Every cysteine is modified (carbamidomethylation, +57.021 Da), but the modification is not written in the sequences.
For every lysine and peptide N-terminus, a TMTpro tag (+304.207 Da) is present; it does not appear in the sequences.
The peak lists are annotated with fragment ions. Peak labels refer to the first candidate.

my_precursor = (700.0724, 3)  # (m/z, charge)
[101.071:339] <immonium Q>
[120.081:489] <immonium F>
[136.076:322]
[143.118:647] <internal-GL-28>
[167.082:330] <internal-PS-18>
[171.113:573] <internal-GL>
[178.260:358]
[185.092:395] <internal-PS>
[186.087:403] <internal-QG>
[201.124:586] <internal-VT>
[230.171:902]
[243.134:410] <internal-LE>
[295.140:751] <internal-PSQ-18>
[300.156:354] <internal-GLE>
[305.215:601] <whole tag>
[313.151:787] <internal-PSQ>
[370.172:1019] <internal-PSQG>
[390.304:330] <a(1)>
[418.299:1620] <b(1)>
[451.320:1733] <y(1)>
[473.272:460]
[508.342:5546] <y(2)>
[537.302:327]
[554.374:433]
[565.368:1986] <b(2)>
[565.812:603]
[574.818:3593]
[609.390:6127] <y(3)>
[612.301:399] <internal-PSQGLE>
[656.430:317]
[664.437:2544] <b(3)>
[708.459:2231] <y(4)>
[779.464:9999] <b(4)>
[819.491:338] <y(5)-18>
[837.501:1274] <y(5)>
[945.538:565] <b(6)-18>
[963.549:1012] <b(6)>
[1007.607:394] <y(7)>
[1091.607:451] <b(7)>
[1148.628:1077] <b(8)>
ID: LFVDPSQGLEVTGK (prob. 0.99)
Mods: only the fixed ones; Elemental formula: C83[13C]14H158N18[15N]4O28; Precursor mass error: -0.6 ppm; Matched intensity: 86%; Backbone bonds with an ion: 12 of 13; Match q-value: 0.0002; Protein: Inter alpha-trypsin inhibitor, heavy chain 4 (Itih4, A6X935); Location: 773-786; Organism: Mus musculus; Observed mass: 2097.195 Da; Order not fixed by the main ion series: P5-S6

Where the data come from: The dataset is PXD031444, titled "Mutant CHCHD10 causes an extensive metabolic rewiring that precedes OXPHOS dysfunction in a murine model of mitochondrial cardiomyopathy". The sample derives from Mus musculus. Peptides were produced with trypsin as the protease. Instrument used: Orbitrap Fusion Lumos. Fragmentation used: HCD.